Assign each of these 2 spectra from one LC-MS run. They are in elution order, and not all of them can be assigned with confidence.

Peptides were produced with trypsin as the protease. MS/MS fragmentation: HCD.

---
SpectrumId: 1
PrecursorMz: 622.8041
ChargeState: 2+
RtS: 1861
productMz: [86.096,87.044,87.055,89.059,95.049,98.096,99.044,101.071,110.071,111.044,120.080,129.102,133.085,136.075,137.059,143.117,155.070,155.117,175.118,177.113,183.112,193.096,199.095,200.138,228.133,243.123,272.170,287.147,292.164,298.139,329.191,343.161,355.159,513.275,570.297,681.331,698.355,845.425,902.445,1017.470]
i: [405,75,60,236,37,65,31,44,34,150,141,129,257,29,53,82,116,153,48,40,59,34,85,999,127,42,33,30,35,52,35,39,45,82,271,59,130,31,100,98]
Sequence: [Carbamidomethyl]-GLDGFQGPSGPR
Assignment confidence: 0.70
Ions assigned: 200.138: a2; 86.096: imm L/I; 570.297: y6; 120.080: imm F; 698.355: y7; 228.133: b2; 902.445: y9; 1017.470: y10; 513.275: y5; 87.055: a1; 681.331: y7-NH3; 175.118: y1; 101.071: imm Q; 343.161: b3; 329.191: y3; 272.170: y2; 845.425: y8

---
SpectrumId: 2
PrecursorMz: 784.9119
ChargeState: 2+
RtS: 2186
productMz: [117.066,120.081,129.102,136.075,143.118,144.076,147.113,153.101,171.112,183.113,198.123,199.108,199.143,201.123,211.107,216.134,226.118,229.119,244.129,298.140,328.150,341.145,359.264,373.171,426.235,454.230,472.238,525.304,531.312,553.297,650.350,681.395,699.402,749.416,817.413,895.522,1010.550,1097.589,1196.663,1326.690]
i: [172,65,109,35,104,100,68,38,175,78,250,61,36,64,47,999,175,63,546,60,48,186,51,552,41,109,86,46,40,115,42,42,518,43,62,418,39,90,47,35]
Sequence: [Carbamidomethyl]-SVEVSDPVPAGDLVK
Assignment confidence: 0.75
Ions assigned: 216.134: a2; 373.171: b3; 244.129: b2; 699.402: y7; 895.522: y9; 341.145: internal PAGD; 226.118: b2-H2O; 117.066: a1; 553.297: internal PAGDLV; 454.230: b4-H2O; 129.102: y1-H2O; 1097.589: y11; 472.238: b4; 147.113: y1; 201.123: internal VE-CO; 229.119: internal VE; 359.264: y3; 211.107: internal VE-H2O; 681.395: y7-H2O; 531.312: y5; 1010.550: y10